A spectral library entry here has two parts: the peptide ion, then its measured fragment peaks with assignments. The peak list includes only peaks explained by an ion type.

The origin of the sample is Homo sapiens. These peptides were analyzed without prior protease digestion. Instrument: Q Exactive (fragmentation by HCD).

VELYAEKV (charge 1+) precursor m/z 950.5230
- 72.08 <27> "immonium V"
- 84.08 <31> "immonium K-NH3"
- 86.10 <47> "immonium L/I"
- 136.08 <25> "immonium Y"
- 229.12 <59> "b2"
- 246.18 <74> "y2"
- 329.18 <28> "int AEK"
- 342.20 <100> "b3"
- 375.22 <50> "y3"
- 406.20 <20> "int ELY"
- 446.26 <83> "y4"
- 477.24 <44> "int ELYA"
- 492.25 <22> "int YAEK"
- 505.27 <38> "b4"
- 548.31 <32> "a5"
- 576.30 <62> "b5"
- 609.33 <58> "y5"
- 677.35 <25> "a6"
- 705.34 <71> "b6"
- 722.41 <59> "y6"
- 833.44 <52> "b7"
- 851.45 <35> "y7"
- 932.51 <54> "p-H2O"
Reliability: near certain, 99%

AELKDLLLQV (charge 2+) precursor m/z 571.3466
- 84.04 <16> "immonium E-H2O"
- 84.08 <8> "immonium K-NH3"
- 86.10 <100> "immonium L/I"
- 101.07 <21> "immonium Q"
- 102.06 <7> "immonium E"
- 118.09 <8> "y1"
- 173.09 <10> "a2"
- 201.09 <11> "b2"
- 228.13 <21> "y2-H2O"
- 229.12 <20> "y2-NH3"
- 246.15 <10> "y2"
- 340.26 <24> "int LLL"
- 342.20 <7> "y3-NH3"
- 470.30 <5> "int LKDL"
- 670.38 <12> "b6"
- 755.47 <4> "a7"
- 783.46 <37> "b7"
- 896.55 <14> "b8"
Reliability: near certain, 99%